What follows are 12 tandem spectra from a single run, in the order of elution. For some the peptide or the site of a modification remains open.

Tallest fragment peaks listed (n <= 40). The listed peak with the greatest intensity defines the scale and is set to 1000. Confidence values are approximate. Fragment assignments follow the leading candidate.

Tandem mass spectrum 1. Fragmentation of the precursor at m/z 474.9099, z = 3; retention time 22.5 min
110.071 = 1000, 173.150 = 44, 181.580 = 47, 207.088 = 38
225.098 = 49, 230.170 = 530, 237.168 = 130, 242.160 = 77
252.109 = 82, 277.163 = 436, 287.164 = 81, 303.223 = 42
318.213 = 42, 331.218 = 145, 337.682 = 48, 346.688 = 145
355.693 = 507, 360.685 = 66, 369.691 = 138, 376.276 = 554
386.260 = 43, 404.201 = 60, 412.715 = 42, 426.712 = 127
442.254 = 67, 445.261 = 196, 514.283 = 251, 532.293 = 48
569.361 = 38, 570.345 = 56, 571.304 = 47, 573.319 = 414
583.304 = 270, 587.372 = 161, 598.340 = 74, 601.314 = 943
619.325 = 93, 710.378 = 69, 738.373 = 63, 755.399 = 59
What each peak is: 376.276: y1 | 237.168: y2(2+) | 587.372: y3 | 331.218: b1 | 445.261: b2 | 532.293: b3 | 569.361: y3-18 | 570.345: y3-17 | 514.283: b3-18 | 601.314: b4-98 | 738.373: b5-98 | 369.691: b5-98(2+) | 426.712: b6-98(2+) | 303.223: a1 | 442.254: precursor-98(3+) | 252.109: internal-HN | 110.071: imm. H | 230.170: whole tag
Likeliest peptide: [+229.1629]-TNSS[+79.9663]HNPK[+229.1629] - very likely; [+229.1629]-TNS[+79.9663]SHNPK[+229.1629] - long shot
Modifications: a TMT 6/10/11-plex tag on the N-terminus, phosphorylation on S4 and a TMT 6/10/11-plex tag on K8
Molecular formula: C51[13C]8H98N15[15N]2O21P
Matched intensity: 62%
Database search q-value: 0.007

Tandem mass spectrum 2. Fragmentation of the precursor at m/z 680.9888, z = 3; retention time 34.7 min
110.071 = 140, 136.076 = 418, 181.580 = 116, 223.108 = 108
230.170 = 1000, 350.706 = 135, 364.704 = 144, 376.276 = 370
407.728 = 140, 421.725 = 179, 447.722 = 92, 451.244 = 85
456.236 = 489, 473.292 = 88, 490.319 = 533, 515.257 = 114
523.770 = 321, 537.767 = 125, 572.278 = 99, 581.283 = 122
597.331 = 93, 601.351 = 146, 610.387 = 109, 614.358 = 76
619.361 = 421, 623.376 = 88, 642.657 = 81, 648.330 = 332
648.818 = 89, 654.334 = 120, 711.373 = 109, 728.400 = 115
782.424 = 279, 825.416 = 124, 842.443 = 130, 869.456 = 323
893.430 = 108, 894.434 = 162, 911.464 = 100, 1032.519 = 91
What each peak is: 376.276: y1 | 490.319: y2 | 619.361: y3 | 782.424: y4 | 869.456: y5 | 1032.519: y6 | 614.358: b3 | 728.400: b4 | 364.704: b4(2+) | 842.443: b5 | 421.725: b5(2+) | 473.292: y2-17 | 601.351: y3-18 | 597.331: b3-17 | 711.373: b4-17 | 825.416: b5-17 | 911.464: b6-98 | 456.236: b6-98(2+) | 537.767: b7-98(2+) | 581.283: b8-98(2+) | 648.330: precursor-98(3+) | 136.076: imm. Y | 230.170: whole tag
Likeliest peptide: [+229.1629]-RNNNNS[+79.9663]YSYENK[+229.1629] - near certain
Modifications: a TMT 6/10/11-plex tag on the N-terminus, phosphorylation on S6 and a TMT 6/10/11-plex tag on K12
Molecular formula: C77[13C]8H132N23[15N]2O31P
Matched intensity: 73%

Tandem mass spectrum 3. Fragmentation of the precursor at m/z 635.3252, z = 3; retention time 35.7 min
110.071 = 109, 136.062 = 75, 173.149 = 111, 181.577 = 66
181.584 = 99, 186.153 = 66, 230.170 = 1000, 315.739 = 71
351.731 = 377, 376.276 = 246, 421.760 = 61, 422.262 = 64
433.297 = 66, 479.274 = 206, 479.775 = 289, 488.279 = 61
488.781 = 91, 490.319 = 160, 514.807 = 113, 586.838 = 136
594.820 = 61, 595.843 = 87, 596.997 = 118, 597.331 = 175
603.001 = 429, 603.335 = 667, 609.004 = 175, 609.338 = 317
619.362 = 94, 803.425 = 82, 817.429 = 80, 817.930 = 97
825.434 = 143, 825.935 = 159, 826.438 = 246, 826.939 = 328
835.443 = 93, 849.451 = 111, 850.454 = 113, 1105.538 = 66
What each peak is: 376.276: y1 | 490.319: y2 | 619.362: y3 | 849.451: y5 | 351.731: b2(2+) | 421.760: b4-98(2+) | 479.274: b5-98(2+) | 230.170: whole tag | 422.262: b4-98(2+) 13C | 850.454: y5 13C
Likeliest peptide: [+229.1629]-K[+229.1629]DAS[+79.9663]DTEENK[+229.1629] - near certain
Modifications: a TMT 6/10/11-plex tag on the N-terminus, a TMT 6/10/11-plex tag on K1, phosphorylation on S4 and a TMT 6/10/11-plex tag on K10
Molecular formula: C68[13C]12H134N16[15N]3O31P
Matched intensity: 34%

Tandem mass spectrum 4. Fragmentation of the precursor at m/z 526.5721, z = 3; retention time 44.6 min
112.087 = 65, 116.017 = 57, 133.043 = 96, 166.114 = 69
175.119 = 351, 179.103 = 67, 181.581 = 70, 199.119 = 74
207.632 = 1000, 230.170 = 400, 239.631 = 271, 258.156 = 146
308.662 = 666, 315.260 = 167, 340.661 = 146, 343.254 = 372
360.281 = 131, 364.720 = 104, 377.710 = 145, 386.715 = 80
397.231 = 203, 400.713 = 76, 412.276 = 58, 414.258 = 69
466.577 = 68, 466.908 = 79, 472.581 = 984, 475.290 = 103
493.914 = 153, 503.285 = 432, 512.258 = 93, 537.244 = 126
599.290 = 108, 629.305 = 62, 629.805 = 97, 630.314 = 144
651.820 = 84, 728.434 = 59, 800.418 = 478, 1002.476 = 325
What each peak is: 175.119: y1 | 166.114: y2(2+) | 239.631: y3(2+) | 340.661: y5(2+) | 343.254: b1 | 503.285: b2 | 414.258: y3-64 | 207.632: y3-64(2+) | 308.662: y5-64(2+) | 800.418: b5-98 | 1002.476: b7-98 | 315.260: a1 | 475.290: a2 | 493.914: precursor-98(3+) | 112.087: imm. R-17 | 133.043: imm. C(cam) | 230.170: whole tag
Likeliest peptide: [+229.1629]-LC[+57.0215]LS[+79.9663]DSDM[+15.9949]RR - near certain
Modifications: a TMT 6/10/11-plex tag on the N-terminus, carbamidomethylation on C2, phosphorylation on S4 and oxidation on M8
Molecular formula: C56[13C]4H106N18[15N]O24PS2
Matched intensity: 62%

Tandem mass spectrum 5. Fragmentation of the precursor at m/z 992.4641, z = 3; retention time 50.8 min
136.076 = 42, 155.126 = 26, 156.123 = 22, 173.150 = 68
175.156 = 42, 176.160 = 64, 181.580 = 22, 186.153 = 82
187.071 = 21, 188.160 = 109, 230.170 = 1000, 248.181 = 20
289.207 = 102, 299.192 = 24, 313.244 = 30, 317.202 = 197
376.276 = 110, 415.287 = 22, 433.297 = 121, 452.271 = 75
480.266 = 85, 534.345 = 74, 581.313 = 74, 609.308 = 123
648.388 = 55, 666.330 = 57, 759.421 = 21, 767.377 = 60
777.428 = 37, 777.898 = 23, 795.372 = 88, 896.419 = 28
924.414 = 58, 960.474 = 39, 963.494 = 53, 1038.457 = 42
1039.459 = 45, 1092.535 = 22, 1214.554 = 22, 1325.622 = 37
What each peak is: 376.276: y1 | 433.297: y2 | 534.345: y3 | 648.388: y4 | 777.428: y5 | 963.494: y7 | 1092.535: y8 | 317.202: b1 | 480.266: b2 | 609.308: b3 | 666.330: b4 | 795.372: b5 | 924.414: b6 | 1038.457: b7 | 415.287: y2-18 | 759.421: y5-18 | 289.207: a1 | 452.271: a2 | 581.313: a3 | 767.377: a5 | 896.419: a6 | 187.071: internal-EG | 136.076: imm. Y | 230.170: whole tag | 1039.459: b7 13C
Likeliest peptide: [+229.1629]-SYEGEENTGK[+229.1629]S[+79.9663]YEGEENTGK[+229.1629] - toss-up; [+229.1629]-SYEGEENTGK[+229.1629]SY[+79.9663]EGEENTGK[+229.1629] - long shot; [+229.1629]-SYEGEENT[+79.9663]GK[+229.1629]SYEGEENTGK[+229.1629] - long shot

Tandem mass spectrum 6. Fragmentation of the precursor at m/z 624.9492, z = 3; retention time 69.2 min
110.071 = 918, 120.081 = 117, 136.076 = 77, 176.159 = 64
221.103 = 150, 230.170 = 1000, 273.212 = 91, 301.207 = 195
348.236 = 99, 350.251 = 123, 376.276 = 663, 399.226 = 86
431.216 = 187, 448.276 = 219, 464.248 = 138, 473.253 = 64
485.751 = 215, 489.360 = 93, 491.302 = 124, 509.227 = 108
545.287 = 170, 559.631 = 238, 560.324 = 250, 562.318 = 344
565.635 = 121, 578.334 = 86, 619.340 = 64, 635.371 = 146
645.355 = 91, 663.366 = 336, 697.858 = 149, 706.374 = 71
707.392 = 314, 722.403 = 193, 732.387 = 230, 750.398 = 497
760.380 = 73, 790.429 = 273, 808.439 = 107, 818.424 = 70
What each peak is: 376.276: y1 | 491.302: y2 | 301.207: b1 | 448.276: b2 | 562.318: b3 | 663.366: b4 | 560.324: y3-98 | 707.392: y4-98 | 808.439: y5-98 | 473.253: y6-98(2+) | 545.287: b3-17 | 645.355: b4-18 | 732.387: b5-98 | 485.751: b7-98(2+) | 273.212: a1 | 635.371: a4 | 110.071: imm. H | 120.081: imm. F | 230.170: whole tag
Likeliest peptide: [+229.1629]-AFNTS[+79.9663]HTFS[+79.9663]DK[+229.1629] - very likely; [+229.1629]-AFNTSHT[+79.9663]FS[+79.9663]DK[+229.1629] - long shot
Modifications: a TMT 6/10/11-plex tag on the N-terminus, phosphorylation on S5, phosphorylation on S9 and a TMT 6/10/11-plex tag on K11
Molecular formula: C71[13C]8H121N17[15N]2O29P2
Matched intensity: 65%

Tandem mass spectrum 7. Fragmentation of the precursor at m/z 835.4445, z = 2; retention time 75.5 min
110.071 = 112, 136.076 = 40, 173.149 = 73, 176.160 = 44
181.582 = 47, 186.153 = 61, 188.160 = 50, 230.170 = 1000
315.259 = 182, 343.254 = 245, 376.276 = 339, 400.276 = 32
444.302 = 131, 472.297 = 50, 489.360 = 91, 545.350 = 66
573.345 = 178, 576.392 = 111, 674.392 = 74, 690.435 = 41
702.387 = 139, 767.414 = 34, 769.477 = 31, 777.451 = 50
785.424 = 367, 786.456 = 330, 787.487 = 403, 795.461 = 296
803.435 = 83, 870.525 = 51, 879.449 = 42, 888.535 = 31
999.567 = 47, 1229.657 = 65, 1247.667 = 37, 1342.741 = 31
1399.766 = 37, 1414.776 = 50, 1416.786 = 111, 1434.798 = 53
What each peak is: 376.276: y1 | 489.360: y2 | 576.392: y3 | 690.435: y4 | 787.487: y5 | 343.254: b1 | 444.302: b2 | 573.345: b3 | 702.387: b4 | 769.477: y5-18 | 870.525: y6-98 | 999.567: y7-98 | 1229.657: y9-98 | 785.424: b5-98 | 315.259: a1 | 545.350: a3 | 674.392: a4 | 786.456: precursor-98(2+) | 230.170: whole tag
Likeliest peptide: [+229.1629]-LTEET[+79.9663]PNSLK[+229.1629] - near certain
Modifications: a TMT 6/10/11-plex tag on the N-terminus, phosphorylation on T5 and a TMT 6/10/11-plex tag on K10
Molecular formula: C64[13C]8H123N14[15N]2O26P
Matched intensity: 74%

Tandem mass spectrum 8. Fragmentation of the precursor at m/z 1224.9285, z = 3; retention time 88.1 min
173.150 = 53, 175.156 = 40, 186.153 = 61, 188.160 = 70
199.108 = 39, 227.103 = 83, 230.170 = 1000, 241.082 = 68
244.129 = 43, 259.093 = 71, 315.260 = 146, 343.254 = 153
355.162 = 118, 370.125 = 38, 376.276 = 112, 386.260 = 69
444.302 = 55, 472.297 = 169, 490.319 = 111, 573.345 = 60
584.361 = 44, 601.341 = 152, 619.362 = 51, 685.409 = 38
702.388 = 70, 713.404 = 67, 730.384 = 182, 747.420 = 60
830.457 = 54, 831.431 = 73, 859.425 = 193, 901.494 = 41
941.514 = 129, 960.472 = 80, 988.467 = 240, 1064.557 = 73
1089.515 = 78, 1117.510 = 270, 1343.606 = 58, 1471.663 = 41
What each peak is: 376.276: y1 | 490.319: y2 | 619.362: y3 | 747.420: y4 | 343.254: b1 | 472.297: b2 | 601.341: b3 | 730.384: b4 | 859.425: b5 | 988.467: b6 | 1117.510: b7 | 1343.606: b9 | 1471.663: b10 | 830.457: y5-98 | 901.494: y6-98 | 1064.557: y7-98 | 315.260: a1 | 444.302: a2 | 573.345: a3 | 702.388: a4 | 831.431: a5 | 960.472: a6 | 1089.515: a7 | 199.108: internal-EP-28 | 227.103: internal-EP | 241.082: internal-EE-18 | 259.093: internal-EE | 355.162: internal-PEQ | 584.361: internal-PK[+229.1629]E | 713.404: internal-PK[+229.1629]EE | 941.514: internal-PK[+229.1629]EEID | 230.170: whole tag
Likeliest peptide: [+229.1629]-IEEEEEEPEQVPK[+229.1629]EEIDYAT[+79.9663]QENK[+229.1629] - near certain
Modifications: a TMT 6/10/11-plex tag on the N-terminus, a TMT 6/10/11-plex tag on K13, phosphorylation on T20 and a TMT 6/10/11-plex tag on K24
Molecular formula: C147[13C]12H250N32[15N]3O61P
Matched intensity: 91%

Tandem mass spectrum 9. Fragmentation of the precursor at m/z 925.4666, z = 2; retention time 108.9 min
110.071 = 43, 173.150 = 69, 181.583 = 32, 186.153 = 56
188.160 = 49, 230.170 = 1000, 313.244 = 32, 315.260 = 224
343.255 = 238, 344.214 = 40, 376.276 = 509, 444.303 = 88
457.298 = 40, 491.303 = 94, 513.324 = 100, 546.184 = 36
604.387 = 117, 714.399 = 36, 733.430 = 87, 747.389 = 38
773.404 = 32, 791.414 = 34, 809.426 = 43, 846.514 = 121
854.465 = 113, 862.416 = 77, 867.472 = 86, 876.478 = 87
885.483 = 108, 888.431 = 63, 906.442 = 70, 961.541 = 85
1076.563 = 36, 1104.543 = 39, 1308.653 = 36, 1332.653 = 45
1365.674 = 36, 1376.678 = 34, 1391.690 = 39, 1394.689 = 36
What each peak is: 376.276: y1 | 491.303: y2 | 604.387: y3 | 733.430: y4 | 846.514: y5 | 961.541: y6 | 1076.563: y7 | 343.255: b1 | 444.303: b2 | 1308.653: y9-98 | 513.324: b3-98 | 791.414: b5-98 | 906.442: b6-98 | 1376.678: b10-98 | 315.260: a1 | 876.478: precursor-98(2+) | 230.170: whole tag
Likeliest peptide: [+229.1629]-ITS[+79.9663]YDDIELDK[+229.1629] - near certain
Modifications: a TMT 6/10/11-plex tag on the N-terminus, phosphorylation on S3 and a TMT 6/10/11-plex tag on K11
Molecular formula: C73[13C]8H131N14[15N]2O30P
Matched intensity: 71%

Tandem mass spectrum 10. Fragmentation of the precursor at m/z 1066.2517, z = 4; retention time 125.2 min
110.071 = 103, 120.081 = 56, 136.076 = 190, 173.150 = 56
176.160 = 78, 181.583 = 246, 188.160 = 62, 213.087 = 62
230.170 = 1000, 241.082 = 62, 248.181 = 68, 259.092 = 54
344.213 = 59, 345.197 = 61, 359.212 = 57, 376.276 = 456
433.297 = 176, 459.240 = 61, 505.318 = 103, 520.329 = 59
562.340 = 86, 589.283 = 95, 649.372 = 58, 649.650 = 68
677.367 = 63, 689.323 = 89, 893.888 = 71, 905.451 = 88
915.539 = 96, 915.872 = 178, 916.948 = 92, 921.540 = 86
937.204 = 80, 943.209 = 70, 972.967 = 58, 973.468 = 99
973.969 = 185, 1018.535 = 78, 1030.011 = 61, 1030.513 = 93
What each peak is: 376.276: y1 | 433.297: y2 | 562.340: y3 | 677.367: y4 | 905.451: y6 | 1018.535: y7 | 972.967: b12(2+) | 110.071: imm. H | 136.076: imm. Y | 230.170: whole tag | 973.468: b12(2+) 13C | 973.969: b12(2+) 13C2
Likeliest peptide: [+229.1629]-C[+57.0215]THLENK[+229.1629]NEMDNIIEEES[+79.9663]EYNIINNDEGK[+229.1629] - toss-up; [+229.1629]-C[+57.0215]THLENK[+229.1629]NEMDNIIEEESEY[+79.9663]NIINNDEGK[+229.1629] - long shot; [+229.1629]-C[+57.0215]T[+79.9663]HLENK[+229.1629]NEMDNIIEEESEYNIINNDEGK[+229.1629] - long shot

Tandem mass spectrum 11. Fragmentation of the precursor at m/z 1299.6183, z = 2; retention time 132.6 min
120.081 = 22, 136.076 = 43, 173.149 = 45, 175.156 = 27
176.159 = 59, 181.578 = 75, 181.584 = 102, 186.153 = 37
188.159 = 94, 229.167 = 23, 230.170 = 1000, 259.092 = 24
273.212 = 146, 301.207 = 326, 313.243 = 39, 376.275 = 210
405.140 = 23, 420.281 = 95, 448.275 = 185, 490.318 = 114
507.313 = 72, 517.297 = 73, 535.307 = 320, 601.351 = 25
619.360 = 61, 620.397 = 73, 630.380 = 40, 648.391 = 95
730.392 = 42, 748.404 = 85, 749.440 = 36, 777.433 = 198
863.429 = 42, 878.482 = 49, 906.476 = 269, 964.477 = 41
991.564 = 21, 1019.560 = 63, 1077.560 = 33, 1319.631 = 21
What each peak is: 376.275: y1 | 490.318: y2 | 619.360: y3 | 748.404: y4 | 863.429: y5 | 964.477: y6 | 1077.560: y7 | 301.207: b1 | 448.275: b2 | 535.307: b3 | 648.391: b4 | 777.433: b5 | 906.476: b6 | 1019.560: b7 | 601.351: y3-18 | 730.392: y4-18 | 517.297: b3-18 | 630.380: b4-18 | 273.212: a1 | 420.281: a2 | 507.313: a3 | 620.397: a4 | 749.440: a5 | 878.482: a6 | 991.564: a7 | 259.092: internal-EE | 120.081: imm. F | 136.076: imm. Y | 230.170: whole tag
Likeliest peptide: [+229.1629]-AFSIEEIY[+79.9663]GSDITDEENK[+229.1629] - likely; [+229.1629]-AFSIEEIYGS[+79.9663]DITDEENK[+229.1629] - long shot

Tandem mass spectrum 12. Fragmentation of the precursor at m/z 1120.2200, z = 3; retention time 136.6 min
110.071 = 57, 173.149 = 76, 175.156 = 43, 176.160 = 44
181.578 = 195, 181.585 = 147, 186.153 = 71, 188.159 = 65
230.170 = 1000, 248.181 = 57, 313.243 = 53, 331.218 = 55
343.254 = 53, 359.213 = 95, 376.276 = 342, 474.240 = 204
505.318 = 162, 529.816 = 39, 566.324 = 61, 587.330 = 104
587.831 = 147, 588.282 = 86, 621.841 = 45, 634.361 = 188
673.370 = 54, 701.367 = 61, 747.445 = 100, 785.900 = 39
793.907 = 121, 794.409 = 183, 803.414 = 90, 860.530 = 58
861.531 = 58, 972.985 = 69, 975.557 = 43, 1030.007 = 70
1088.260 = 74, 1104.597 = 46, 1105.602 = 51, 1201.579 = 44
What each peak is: 376.276: y1 | 505.318: y2 | 634.361: y3 | 747.445: y4 | 860.530: y5 | 975.557: y6 | 1104.597: y7 | 359.213: b1 | 474.240: b2 | 588.282: b3 | 701.367: b4 | 529.816: b5(2+) | 587.330: b6(2+) | 621.841: b7-98(2+) | 793.907: b10-98(2+) | 331.218: a1 | 673.370: a4 | 230.170: whole tag | 587.831: b6(2+) 13C | 794.409: b10-98(2+) 13C | 861.531: y5 13C | 1105.602: y7 13C
Likeliest peptide: [+229.1629]-EDNIK[+229.1629]DS[+79.9663]TQDIEDNVEDLIEEK[+229.1629] - very likely; [+229.1629]-EDNIK[+229.1629]DST[+79.9663]QDIEDNVEDLIEEK[+229.1629] - long shot
Modifications: a TMT 6/10/11-plex tag on the N-terminus, a TMT 6/10/11-plex tag on K5, phosphorylation on S7 and a TMT 6/10/11-plex tag on K22
Molecular formula: C130[13C]12H232N30[15N]3O57P
Matched intensity: 71%
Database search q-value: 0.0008

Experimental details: Source organism: Plasmodium falciparum 3D7. The sample: strain: 3D7 DiCre PP7-HA:loxP; material: schizonts (saponin-lysed parasite pellet); medium: RPMI 1640 with Albumax II in human erythrocytes; extract: SMOAC phosphopeptide enrichment, basic reversed-phase fractionation; tmt channels: vehicle (DMSO) vs rapamycin-induced PP7 disruption, 5 each; fraction: fraction 4. The digest was prepared with trypsin. MS instrument: Orbitrap Eclipse | fragmentation: HCD.